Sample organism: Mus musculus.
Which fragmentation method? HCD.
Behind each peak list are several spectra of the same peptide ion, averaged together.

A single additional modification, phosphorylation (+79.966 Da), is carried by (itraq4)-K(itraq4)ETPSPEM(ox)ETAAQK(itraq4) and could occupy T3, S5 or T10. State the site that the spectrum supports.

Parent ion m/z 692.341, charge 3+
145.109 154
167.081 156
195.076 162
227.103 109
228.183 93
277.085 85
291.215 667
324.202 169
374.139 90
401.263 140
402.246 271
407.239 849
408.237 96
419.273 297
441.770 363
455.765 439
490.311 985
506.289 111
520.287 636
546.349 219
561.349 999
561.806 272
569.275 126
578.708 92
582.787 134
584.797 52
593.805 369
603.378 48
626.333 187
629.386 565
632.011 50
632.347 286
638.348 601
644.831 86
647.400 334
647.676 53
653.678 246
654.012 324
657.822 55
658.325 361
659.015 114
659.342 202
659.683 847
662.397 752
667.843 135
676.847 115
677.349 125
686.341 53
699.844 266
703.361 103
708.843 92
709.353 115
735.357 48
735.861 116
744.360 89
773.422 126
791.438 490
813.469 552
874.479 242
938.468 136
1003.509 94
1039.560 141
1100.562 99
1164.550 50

Site = S5; peptide = (itraq4)-K(itraq4)ETPS(ph)PEM(ox)ETAAQK(itraq4). Ion evidence (b3^2 at 324.202 and b3 at 647.400) fits S5, not T3. S5, not T10, is consistent with y5 at 662.397, y6 at 791.438 and y7 at 938.468.

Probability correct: 99%
Ion assignments: tag ion = 145.109; int(PE) = 227.103; int(EM(ox)) = 277.085; y1 = 291.215; b3^2 = 324.202; int(PEM(ox)) = 374.139; y2-H2O = 401.263; y2-NH3 = 402.246; b5-H3PO4^2 = 407.239; y2 = 419.273; b6-H3PO4^2 = 455.765; y3 = 490.311; b7-H3PO4^2 = 520.287; b2 = 546.349; y4 = 561.349; b7^2 = 569.275; y9^2 = 582.787; b8-H3PO4^2 = 593.805; b3-H2O = 629.386; b3 = 647.400; b9-H3PO4^2 = 658.325; prec-H3PO4^3 = 659.683; y5 = 662.397; prec-H2O^3 = 686.341; b10-H3PO4^2 = 708.843; b10-H3PO4^2 isotope = 709.353; y6-H2O = 773.422; y6 = 791.438; b5-H3PO4 = 813.469; y7-CH4SO = 874.479; y7 = 938.468; y8-CH4SO = 1003.509; b7-H3PO4 = 1039.560; y9-CH4SO = 1100.562